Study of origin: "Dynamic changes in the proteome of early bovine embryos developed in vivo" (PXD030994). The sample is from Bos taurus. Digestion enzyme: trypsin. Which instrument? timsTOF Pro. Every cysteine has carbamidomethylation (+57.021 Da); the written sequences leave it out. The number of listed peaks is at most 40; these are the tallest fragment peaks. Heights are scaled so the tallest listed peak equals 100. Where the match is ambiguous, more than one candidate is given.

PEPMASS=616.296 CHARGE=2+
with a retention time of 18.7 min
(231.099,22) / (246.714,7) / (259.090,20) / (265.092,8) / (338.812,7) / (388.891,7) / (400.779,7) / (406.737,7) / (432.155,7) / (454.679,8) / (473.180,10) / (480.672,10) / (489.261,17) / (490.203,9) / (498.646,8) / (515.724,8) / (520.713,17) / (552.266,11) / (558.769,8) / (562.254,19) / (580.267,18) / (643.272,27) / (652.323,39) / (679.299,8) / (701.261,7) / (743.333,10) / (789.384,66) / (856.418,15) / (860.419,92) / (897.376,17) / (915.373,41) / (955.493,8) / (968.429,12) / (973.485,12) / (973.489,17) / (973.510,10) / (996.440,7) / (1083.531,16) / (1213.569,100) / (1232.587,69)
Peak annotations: 231.10 a2, 259.09 b2, 489.26 y5, 562.25 b5-18, 580.27 b5, 652.32 y6, 743.33 b6, 789.38 y7, 860.42 y8, 897.38 b8-18, 915.37 b8, 955.49 y9-18, 973.51 y9, 996.44 b9-18
Top hit: EEIAHYGDVAK (prob. 99%)
Mods: none | Chemical formula: C54H82N14O19 | Calculated mass: 1230.5881 Da | Bond coverage: 6 of 10 | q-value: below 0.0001 | Observed mass: 1230.577 Da